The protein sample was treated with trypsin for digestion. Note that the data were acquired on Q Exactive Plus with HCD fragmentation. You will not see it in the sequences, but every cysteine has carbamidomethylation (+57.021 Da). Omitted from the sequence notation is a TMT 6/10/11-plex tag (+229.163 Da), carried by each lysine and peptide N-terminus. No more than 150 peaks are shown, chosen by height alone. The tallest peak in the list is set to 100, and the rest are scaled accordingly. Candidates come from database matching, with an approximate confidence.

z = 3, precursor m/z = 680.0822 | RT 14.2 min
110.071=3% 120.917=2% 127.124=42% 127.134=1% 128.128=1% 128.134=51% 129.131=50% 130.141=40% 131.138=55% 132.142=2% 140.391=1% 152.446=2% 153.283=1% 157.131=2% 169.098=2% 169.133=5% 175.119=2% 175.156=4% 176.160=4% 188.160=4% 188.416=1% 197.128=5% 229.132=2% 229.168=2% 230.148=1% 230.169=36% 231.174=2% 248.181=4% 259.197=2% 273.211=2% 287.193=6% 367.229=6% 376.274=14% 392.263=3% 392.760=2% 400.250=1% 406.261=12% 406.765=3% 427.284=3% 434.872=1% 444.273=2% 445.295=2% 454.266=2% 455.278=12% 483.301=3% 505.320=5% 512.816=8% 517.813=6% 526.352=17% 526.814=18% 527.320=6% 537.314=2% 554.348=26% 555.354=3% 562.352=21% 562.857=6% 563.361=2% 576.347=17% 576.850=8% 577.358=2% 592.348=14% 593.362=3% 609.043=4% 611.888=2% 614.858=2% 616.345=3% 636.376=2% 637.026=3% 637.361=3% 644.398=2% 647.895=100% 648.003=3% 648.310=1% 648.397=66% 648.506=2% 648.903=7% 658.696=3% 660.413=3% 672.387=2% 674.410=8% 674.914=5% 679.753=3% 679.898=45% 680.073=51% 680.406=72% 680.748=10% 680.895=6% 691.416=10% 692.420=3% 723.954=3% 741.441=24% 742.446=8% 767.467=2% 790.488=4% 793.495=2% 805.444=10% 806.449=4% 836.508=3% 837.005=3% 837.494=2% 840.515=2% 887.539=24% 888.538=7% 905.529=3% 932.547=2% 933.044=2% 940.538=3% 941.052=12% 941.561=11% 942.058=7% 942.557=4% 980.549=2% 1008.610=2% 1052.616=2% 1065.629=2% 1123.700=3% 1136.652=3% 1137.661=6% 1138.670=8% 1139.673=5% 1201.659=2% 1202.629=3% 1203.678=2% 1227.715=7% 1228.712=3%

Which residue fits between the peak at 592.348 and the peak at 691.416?
For a gap of 99.068, the match is valine (V), with residue mass 99.068.

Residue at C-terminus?
Lysine (K)

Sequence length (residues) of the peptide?
It has 13 residues.

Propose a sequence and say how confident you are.
HSKPGSVPVVSEK
Assignment confidence: 99%

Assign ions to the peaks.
{"131.138": "reporter", "128.134": "reporter", "129.131": "reporter", "127.124": "reporter", "130.141": "reporter", "230.169": "cleaved tag", "887.539": "y6", "526.814": "b6++", "576.347": "b7++", "592.348": "y3", "376.274": "y1", "406.261": "b3++", "691.416": "y4", "576.850": "b7++ M+1", "674.410": "b9++", "888.538": "y6 M+1", "1227.715": "y10", "517.813": "b6-H2O++", "527.320": "b6++ M+1", "367.229": "b1", "674.914": "b9++ M+1", "505.320": "y2", "790.488": "y5", "406.765": "b3++ M+1", "836.508": "y12++", "837.005": "y12++ M+1", "723.954": "b10++", "110.071": "Imm-H", "1228.712": "y10 M+1", "483.301": "b5++", "692.420": "y4 M+1", "231.174": "cleaved tag M+1", "793.495": "b3-H2O", "767.467": "b11++", "537.314": "y8++", "1052.616": "b6", "454.266": "b2", "132.142": "reporter M+1", "444.273": "y6++", "127.134": "reporter", "128.128": "reporter"}

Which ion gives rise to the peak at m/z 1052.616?
The peak at m/z 1052.616 is assigned to b6, which represents the first 6 residues (HSKPGS), charge 1+.

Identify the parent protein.
DDB1- and CUL4-associated factor 13 (DCAF13, Q5ZLK1), residues 424 to 436.

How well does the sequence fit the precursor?
The calculated m/z is 680.0803, so the error is +2.8 ppm.

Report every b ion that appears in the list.
b1, b2, b3, b5, b6, b7, b9, b10 and b11.